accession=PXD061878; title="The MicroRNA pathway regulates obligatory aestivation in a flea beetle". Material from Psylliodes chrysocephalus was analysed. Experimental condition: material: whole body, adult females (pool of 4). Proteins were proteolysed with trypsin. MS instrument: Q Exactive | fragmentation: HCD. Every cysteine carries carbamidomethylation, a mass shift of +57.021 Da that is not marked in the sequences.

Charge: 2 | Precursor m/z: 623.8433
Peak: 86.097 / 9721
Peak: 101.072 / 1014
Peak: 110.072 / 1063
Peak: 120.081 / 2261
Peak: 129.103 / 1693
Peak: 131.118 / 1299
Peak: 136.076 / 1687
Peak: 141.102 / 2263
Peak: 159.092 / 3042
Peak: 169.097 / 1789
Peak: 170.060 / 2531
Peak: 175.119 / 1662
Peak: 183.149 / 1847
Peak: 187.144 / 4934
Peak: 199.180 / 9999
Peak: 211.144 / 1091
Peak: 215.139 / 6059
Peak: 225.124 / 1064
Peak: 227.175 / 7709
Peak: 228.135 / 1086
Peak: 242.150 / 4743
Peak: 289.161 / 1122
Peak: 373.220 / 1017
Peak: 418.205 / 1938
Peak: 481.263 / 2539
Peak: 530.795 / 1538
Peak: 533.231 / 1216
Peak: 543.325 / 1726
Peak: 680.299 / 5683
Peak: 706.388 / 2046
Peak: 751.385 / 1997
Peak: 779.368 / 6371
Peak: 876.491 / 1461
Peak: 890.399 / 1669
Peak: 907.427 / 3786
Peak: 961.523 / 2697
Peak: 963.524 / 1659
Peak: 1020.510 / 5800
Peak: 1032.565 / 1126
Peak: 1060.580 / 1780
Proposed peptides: {"LILQVFDENR": "confident"}
Modifications: none
Chemical formula: C56H91N15O17
Mass error: +0.2 ppm
Share of listed intensity explained: 57%
Bond coverage: 8 of 9
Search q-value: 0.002
Source protein: E3 ubiquitin-protein ligase (PSYICH_LOCUS8193, A0A9P0CWT4)
Protein's organism: Psylliodes chrysocephalus
Observed mass: 1245.672 Da
Residues the ladder does not order: none
Peak annotations: L/I immonium 86.097, Q immonium 101.072, F immonium 120.081, y1 175.119, a2 199.180, b2 227.175, internal-QV 228.135, internal-LQ 242.150, y2 289.161, y3 418.205, y4 533.231, y5 680.299, y6 779.368, y7-NH3 890.399, y7 907.427, y8 1020.510
Looks chimeric with: WPSGLYGLPTR, charge 2, m/z 623.83; its peaks: y3 373.220, y5 543.325, y6 706.388, y8 876.491, y9 963.524, y10 1060.580